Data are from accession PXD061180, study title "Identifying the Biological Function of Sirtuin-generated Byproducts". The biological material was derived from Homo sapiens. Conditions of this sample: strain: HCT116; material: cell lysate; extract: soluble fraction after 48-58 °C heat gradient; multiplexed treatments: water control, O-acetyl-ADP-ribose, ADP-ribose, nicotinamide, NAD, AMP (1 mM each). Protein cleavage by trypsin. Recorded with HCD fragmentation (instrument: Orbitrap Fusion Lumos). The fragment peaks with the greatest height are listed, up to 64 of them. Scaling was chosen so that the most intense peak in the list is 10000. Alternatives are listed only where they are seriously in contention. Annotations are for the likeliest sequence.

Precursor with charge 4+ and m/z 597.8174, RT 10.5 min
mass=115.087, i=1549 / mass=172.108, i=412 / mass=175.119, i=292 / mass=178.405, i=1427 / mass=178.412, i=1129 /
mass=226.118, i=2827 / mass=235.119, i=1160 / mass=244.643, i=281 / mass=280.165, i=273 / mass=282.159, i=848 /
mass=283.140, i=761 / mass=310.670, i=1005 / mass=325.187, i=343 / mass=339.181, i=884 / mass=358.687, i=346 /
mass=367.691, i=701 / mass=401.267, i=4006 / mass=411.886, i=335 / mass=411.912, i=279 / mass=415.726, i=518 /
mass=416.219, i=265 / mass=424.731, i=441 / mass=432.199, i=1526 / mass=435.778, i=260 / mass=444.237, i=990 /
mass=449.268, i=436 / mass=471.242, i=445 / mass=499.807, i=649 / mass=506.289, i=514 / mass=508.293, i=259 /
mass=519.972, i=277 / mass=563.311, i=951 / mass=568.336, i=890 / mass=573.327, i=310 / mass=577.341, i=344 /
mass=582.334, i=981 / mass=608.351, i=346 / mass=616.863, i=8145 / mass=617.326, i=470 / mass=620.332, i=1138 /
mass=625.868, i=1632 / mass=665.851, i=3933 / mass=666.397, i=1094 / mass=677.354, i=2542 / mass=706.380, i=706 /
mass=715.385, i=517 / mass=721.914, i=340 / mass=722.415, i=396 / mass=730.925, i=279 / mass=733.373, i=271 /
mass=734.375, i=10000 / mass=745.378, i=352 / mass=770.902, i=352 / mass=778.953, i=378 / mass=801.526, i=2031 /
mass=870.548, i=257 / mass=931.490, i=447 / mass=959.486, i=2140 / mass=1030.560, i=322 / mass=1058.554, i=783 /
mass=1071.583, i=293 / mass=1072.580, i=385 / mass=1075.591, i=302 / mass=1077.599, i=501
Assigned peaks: y1 at 175.119, y4 at 801.526, y4(2+) at 401.267, y7(2+) at 617.326, y7(3+) at 411.886, y8(2+) at 665.851, y8(3+) at 444.237, y9(2+) at 715.385, b2 at 449.268, b3 at 506.289, b4 at 563.311, b5 at 620.332, b6 at 677.354, b7 at 734.375, b9 at 959.486, b10 at 1058.554, y5-98 at 870.548, y5-98(2+) at 435.778, y6-98(2+) at 499.807, y7-98(2+) at 568.336, y8-98(2+) at 616.863, y9-98(2+) at 666.397, y9-18(2+) at 706.380, y10-17(2+) at 770.902, y11-98(2+) at 778.953, b14-98(2+) at 745.378, a9 at 931.490, a10 at 1030.560, parent-98(4+) at 573.327, internal PQ at 226.118, internal PH at 235.119, internal GPQ at 283.140, internal PQV at 325.187
First choice: (+304.21)-GSGGGGGPQVPHQS(+79.97)PPK(+304.21)R
How sure: firm, 99%
Elemental formula: C87[13C]14H165N28[15N]4O32P
Calculated monoisotopic mass: 2387.2356 Da
Intensity explained: 73%
Bond coverage: 11 of 17
Precursor neutral mass: 2387.240 Da
Order taken from the database: G1-S2, P8-Q9, H12-S14, P15-K17